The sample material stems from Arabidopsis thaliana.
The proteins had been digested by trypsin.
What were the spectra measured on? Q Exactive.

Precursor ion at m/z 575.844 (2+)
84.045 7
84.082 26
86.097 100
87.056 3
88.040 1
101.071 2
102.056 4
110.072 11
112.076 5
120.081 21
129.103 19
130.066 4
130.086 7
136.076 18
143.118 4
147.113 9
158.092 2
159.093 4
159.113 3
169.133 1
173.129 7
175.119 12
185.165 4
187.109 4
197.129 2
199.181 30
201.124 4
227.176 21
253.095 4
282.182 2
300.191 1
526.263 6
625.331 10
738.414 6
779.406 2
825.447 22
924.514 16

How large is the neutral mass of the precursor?
(m/z − 1.00728) × 2 = 1149.673 Da.

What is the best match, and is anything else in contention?
1. LLVSLVTSYR [0.99]

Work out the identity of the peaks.
175.12 (y1+); 526.26 (y4+); 625.33 (y5+); 738.41 (y6+); 825.45 (y7+); 924.51 (y8+); 227.18 (b2+); 158.09 (y1-NH3+); 199.18 (a2+); 159.11 (internal VS-CO); 173.13 (internal SL-CO); 187.11 (internal VS); 201.12 (internal SL); 282.18 (internal LVS-H2O); 300.19 (internal LVS); 86.10 (immonium L/I); 136.08 (immonium Y)

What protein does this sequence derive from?
Annexin D1 (ANN1, Q9SYT0), residues 148 to 157 (not unique: other genes encoding it, 1).

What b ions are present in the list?
b2.